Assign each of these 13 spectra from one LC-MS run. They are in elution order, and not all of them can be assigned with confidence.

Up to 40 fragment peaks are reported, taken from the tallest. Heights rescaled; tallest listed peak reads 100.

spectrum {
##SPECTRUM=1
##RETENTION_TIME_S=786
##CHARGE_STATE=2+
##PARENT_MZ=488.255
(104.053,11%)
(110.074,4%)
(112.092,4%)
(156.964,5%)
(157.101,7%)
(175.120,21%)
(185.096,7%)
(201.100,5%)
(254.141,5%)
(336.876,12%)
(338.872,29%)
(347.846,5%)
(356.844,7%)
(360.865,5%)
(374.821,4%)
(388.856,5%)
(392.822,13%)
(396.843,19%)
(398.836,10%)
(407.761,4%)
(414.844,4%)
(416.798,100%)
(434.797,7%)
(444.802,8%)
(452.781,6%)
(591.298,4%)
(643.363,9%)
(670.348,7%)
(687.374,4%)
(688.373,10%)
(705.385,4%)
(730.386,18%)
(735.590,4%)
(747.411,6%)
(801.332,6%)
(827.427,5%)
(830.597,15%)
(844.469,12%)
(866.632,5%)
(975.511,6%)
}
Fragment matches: imm(M) at 104.053; y1 at 175.120; y5-NH3 at 643.363; y6-NH3 at 730.386; y6 at 747.411; y7-NH3 at 827.427; y7 at 844.469
Best hit: MPSSEIRR
ID confidence: probable, 90%
Explained intensity: 20% | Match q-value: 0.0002

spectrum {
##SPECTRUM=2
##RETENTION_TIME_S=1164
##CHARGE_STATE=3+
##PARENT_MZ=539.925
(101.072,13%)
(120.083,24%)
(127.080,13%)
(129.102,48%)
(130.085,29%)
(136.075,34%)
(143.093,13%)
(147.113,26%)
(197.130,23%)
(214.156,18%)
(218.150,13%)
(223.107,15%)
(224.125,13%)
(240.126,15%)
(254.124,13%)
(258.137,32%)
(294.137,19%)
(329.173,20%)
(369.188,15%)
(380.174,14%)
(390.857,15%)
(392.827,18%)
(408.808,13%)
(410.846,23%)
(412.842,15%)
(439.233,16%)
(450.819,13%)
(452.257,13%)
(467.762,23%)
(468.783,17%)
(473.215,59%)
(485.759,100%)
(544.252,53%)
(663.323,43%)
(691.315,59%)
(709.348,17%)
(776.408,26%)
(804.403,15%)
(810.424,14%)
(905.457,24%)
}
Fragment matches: a1 at 101.072; y1-H2O at 129.102; y1-NH3 at 130.085; imm(Y) at 136.075; y1 at 147.113; a2 at 214.156; y2 at 218.150; b5-H2O at 439.233
Best hit: QLSGASTTSTSSYEAK
ID confidence: uncertain, 60%

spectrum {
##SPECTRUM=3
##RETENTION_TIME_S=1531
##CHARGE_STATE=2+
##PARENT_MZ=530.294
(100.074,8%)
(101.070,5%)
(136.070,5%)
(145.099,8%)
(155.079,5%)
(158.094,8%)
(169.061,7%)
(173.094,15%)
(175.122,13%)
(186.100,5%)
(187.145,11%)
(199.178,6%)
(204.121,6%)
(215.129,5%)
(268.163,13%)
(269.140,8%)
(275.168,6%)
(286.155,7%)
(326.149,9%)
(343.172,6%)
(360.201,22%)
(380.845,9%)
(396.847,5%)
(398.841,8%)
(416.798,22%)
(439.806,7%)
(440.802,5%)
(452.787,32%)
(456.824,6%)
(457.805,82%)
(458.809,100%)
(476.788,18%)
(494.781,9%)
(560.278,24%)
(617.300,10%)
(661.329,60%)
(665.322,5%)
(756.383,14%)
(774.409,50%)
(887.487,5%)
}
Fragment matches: a2 at 145.099; b2-H2O at 155.079; y1-NH3 at 158.094; b2 at 173.094; y1 at 175.122; b3-H2O at 268.163; y2-NH3 at 286.155; y3-NH3 at 343.172; y3 at 360.201; y9++ at 494.781; y5 at 560.278; y6 at 661.329; y7 at 774.409; y8 at 887.487
Best hit: ATILTAEGQR
ID confidence: secure, 99%
Explained intensity: 38% | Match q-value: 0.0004

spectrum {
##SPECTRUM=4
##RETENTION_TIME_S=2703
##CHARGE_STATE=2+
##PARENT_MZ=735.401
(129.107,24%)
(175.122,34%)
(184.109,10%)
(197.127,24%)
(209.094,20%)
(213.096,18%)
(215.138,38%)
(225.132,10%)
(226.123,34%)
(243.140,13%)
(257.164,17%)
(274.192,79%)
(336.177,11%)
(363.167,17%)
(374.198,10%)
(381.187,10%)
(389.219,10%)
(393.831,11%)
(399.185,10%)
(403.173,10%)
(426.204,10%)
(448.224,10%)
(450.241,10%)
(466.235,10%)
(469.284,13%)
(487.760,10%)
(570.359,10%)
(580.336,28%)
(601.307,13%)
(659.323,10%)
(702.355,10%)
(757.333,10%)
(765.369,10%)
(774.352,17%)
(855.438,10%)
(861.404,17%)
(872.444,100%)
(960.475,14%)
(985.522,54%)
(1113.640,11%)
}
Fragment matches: y1 at 175.122; a2 at 215.138; b2 at 243.140; y2-NH3 at 257.164; y2 at 274.192; y3 at 389.219; b5-H2O at 580.336; y5 at 601.307; y6 at 702.355; y8-NH3 at 855.438; y8 at 872.444; y9 at 985.522; y10 at 1113.640
Best hit: ELNKLGLTPDDVR
ID confidence: secure, 99%
Explained intensity: 53% | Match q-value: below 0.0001

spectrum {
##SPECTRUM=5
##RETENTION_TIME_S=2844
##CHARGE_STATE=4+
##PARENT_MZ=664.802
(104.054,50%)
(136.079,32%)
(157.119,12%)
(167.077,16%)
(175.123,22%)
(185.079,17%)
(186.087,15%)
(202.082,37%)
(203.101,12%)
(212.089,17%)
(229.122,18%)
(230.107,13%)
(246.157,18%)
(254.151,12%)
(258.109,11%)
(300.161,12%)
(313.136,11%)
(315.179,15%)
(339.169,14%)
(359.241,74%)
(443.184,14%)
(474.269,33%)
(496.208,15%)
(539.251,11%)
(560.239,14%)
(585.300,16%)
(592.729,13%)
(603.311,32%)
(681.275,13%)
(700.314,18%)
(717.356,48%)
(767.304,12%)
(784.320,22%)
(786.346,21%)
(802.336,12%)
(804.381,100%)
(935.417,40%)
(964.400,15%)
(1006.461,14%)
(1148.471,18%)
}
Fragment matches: imm(M) at 104.054; int. NA at 186.087; b2 at 202.082; int. TT at 203.101; y4-NH3++ at 229.122; y2 at 246.157; int. QE at 258.109; y3 at 359.241; y4 at 474.269; y5-H2O at 585.300; y5 at 603.311; y6 at 717.356; b7-NH3 at 784.320; y7 at 804.381; y8 at 935.417; b8 at 964.400; y9 at 1006.461
Best hit: SNNNDKQYTTQELNAMSNEDLAR
ID confidence: probable, 90%
Explained intensity: 61% | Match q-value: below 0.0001

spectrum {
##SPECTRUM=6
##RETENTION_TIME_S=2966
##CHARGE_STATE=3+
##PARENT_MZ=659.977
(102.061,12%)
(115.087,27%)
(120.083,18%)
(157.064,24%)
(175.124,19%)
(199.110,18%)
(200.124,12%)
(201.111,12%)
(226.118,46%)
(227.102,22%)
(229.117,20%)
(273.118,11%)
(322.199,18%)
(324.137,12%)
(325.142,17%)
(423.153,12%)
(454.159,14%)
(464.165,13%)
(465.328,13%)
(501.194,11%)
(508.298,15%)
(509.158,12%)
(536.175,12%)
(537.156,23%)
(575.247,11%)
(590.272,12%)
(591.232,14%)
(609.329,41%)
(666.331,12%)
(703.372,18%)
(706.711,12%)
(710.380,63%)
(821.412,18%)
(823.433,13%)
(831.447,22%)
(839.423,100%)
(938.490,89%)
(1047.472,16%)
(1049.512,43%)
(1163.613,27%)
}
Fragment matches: int. PQ at 226.118; int. PE at 227.102; int. VE at 229.117; int. NGT at 273.118; y5 at 609.329; y6 at 710.380; y7-H2O at 821.412; y7 at 839.423; y8 at 938.490
Best hit: SDNNGTPEPQVETTSVFR
ID confidence: probable, 90%
Explained intensity: 44% | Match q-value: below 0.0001

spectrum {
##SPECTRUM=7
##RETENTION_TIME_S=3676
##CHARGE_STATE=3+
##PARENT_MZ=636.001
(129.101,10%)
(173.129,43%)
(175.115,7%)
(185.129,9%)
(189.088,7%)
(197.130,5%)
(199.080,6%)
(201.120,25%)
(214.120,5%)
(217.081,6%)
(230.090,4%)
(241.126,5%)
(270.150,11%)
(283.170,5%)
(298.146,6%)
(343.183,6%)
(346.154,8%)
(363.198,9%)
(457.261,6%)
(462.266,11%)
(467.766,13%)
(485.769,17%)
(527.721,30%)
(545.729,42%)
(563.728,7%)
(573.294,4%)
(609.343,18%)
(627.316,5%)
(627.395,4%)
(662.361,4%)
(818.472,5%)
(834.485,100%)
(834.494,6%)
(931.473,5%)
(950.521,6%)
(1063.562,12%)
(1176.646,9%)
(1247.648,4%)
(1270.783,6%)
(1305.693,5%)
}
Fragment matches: a2 at 173.129; int. IA at 185.129; int. TS at 189.088; b2 at 201.120; int. ES at 217.081; y3 at 363.198; y4 at 462.266; y5 at 609.343; y7 at 834.485; y9 at 1063.562; y10 at 1176.646; y11 at 1305.693
Best hit: SLIAESELNDPKFVTSR
ID confidence: secure, 99%
Explained intensity: 51% | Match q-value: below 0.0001

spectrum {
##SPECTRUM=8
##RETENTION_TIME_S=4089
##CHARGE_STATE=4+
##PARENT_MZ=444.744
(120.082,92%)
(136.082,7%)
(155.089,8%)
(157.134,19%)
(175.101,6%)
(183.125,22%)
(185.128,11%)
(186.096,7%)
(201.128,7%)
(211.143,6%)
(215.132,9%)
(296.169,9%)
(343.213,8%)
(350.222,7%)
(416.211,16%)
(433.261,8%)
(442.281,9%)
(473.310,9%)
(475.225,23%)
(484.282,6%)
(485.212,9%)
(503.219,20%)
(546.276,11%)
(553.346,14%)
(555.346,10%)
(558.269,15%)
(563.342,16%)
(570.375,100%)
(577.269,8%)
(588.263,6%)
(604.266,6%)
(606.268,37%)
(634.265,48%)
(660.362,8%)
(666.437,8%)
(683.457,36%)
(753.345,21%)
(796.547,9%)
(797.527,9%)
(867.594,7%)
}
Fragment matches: imm(F) at 120.082; int. AI-CO at 157.134; int. AI at 185.128; y3-NH3 at 343.213; a5 at 475.225; b5-H2O at 485.212; b5 at 503.219; y5-NH3 at 553.346; y10-NH3++ at 563.342; y5 at 570.375; a6 at 606.268; b6 at 634.265; y6-NH3 at 666.437; y6 at 683.457; y7 at 796.547; y8 at 867.594
Best hit: SGRDSMFQAILPLRGK
ID confidence: probable, 90%
Explained intensity: 66% | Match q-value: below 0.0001

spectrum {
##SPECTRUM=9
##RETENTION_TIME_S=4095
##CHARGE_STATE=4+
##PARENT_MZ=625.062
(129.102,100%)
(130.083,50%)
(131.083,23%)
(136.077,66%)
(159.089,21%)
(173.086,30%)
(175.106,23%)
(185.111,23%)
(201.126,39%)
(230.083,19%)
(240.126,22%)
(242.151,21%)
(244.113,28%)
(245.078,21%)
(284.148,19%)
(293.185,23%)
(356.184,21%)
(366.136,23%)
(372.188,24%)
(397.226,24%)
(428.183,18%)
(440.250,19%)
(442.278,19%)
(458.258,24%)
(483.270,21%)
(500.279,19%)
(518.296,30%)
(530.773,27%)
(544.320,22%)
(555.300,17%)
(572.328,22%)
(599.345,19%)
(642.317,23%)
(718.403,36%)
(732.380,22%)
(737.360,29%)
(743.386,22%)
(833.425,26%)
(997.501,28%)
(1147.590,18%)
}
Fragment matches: y1-H2O at 129.102; y1-NH3 at 130.083; y2++ at 131.083; imm(Y) at 136.077; y3-H2O at 372.188; int. KVTE at 458.258; y4-H2O at 500.279; y4 at 518.296; y6 at 718.403; b7 at 743.386; y7 at 833.425
Best hit: TGDELKVTEISDNVYDSLKENK
ID confidence: uncertain, 60%

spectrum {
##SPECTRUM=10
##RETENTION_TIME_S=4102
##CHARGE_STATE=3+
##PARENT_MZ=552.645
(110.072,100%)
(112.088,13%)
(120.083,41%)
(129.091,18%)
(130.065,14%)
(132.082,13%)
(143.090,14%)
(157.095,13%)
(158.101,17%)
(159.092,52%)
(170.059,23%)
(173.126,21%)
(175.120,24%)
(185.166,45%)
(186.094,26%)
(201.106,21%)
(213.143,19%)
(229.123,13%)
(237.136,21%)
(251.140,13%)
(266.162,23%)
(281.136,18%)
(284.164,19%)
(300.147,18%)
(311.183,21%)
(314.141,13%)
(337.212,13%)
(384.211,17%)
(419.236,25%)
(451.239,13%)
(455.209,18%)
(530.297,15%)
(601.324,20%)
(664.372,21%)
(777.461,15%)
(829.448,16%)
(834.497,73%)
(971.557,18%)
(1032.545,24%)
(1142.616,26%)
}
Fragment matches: imm(H) at 110.072; imm(R-NH3) at 112.088; imm(F) at 120.083; y1 at 175.120; a2 at 185.166; y5 at 664.372; y6 at 777.461; y7 at 834.497; y8 at 971.557; y11 at 1142.616
Best hit: VITSLGGGHGLFQTLR
ID confidence: probable, 90%
Explained intensity: 40% | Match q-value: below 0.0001

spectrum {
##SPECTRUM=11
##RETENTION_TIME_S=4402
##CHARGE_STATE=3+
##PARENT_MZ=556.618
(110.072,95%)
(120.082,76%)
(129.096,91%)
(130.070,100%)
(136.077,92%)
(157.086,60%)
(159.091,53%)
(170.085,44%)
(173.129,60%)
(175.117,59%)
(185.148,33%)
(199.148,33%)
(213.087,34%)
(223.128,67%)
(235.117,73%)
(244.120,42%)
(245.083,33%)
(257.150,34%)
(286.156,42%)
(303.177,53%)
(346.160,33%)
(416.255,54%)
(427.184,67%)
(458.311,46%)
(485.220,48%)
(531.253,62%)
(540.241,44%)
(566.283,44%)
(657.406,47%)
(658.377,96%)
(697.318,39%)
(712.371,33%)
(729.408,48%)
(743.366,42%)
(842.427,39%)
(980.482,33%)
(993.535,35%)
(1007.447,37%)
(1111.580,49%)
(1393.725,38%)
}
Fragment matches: imm(F) at 120.082; imm(Y) at 136.077; y1 at 175.117; y3-NH3 at 286.156; y3 at 303.177; y4 at 416.255; y7-NH3 at 712.371; y7 at 729.408
Best hit: LLEDAFSYANQLGAR
ID confidence: probable, 90%
Explained intensity: 22% | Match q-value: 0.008

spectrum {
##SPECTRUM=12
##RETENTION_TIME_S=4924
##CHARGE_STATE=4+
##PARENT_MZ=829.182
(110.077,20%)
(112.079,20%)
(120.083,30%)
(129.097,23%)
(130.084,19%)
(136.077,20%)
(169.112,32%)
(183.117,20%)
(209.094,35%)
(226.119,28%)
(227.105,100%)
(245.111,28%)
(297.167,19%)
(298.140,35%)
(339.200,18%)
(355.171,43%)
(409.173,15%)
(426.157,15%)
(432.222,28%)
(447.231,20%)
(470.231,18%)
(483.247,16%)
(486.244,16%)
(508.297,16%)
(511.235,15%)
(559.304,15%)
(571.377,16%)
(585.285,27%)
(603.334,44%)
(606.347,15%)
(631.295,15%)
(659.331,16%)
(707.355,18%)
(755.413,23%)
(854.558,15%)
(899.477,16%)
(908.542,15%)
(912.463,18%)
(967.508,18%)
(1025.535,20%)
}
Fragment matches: y8 at 912.463; y28+++ at 967.508; y9 at 1025.535
Best hit: LNEGNVGAEAVADVLRNAEVAPVLTAHPTETR
ID confidence: uncertain, 60%

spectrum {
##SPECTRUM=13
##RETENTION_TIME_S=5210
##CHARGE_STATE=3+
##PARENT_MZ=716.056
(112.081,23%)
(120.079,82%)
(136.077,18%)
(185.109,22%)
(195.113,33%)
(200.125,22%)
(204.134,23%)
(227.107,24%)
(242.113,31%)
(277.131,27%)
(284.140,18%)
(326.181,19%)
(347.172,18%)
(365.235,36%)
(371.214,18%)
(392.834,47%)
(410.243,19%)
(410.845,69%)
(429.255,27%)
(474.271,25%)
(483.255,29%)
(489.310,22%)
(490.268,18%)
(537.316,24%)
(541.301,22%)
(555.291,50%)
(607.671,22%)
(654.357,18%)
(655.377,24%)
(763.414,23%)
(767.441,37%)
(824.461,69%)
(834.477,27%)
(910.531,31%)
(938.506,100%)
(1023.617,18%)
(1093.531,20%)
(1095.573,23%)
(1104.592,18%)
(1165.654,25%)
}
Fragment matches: imm(F) at 120.079; y2 at 204.134; b5 at 555.291; b6 at 654.357; b7 at 767.441; b8 at 824.461; y8 at 834.477; b9 at 938.506; y11 at 1095.573
Best hit: ATRPEVLGNLGGFAGLFELGK
ID confidence: probable, 90%
Explained intensity: 35% | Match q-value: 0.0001

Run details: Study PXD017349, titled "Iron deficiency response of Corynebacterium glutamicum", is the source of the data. organism=Corynebacterium glutamicum ATCC 13032. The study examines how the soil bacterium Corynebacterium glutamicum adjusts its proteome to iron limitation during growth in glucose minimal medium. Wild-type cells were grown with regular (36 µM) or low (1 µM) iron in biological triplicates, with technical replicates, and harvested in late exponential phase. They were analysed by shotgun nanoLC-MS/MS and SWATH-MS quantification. Cells disrupted by bead beating; soluble proteins digested in solution with trypsin; ultrafiltered through a 10 kDa filter; nanoLC-MS/MS shotgun (DDA) and SWATH-MS on a TripleTOF 6600. Conditions of this sample: strain: ATCC 13032; genotype: wild type; material: cells; medium: glucose minimal medium; time: late exponential phase; treatment: regular iron; dose: 36 µM iron. Digestion enzyme: trypsin. The spectra were recorded on TripleTOF 6600.